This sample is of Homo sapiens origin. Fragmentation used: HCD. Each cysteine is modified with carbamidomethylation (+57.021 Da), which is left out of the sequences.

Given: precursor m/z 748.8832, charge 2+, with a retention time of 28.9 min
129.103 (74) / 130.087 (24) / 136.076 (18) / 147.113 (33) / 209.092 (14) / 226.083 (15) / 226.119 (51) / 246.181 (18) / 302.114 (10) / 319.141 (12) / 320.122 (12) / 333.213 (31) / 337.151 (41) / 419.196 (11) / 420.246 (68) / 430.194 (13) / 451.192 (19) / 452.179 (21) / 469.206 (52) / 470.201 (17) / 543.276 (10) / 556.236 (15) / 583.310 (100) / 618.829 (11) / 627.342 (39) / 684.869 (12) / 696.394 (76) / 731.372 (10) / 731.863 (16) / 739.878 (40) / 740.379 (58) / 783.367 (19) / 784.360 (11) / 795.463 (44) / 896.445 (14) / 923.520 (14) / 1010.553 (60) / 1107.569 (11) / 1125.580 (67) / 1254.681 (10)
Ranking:
1. ENKDSQVIYSSVK (prob. 99%)
Mods: none | Formula: C64H105N17O24 | Share of listed intensity explained: 77% | Bond coverage: 11 of 12 | Taxon: Homo sapiens
Fragment matches: y1-H2O at 129.103, y1-NH3 at 130.087, imm. Y at 136.076, y1 at 147.113, b2-H2O at 226.083, y2 at 246.181, y3 at 333.213, y4 at 420.246, DSQV internal at 430.194, b4-H2O at 469.206, b5-H2O at 556.236, y5 at 583.310, y11-NH3++ at 618.829, y11++ at 627.342, y6 at 696.394, prec-H2O++ at 739.878, prec-H2O++ isotope at 740.379, b7-H2O at 783.367, y7 at 795.463, b8-H2O at 896.445, y8 at 923.520, y9 at 1010.553, y10-H2O at 1107.569, y10 at 1125.580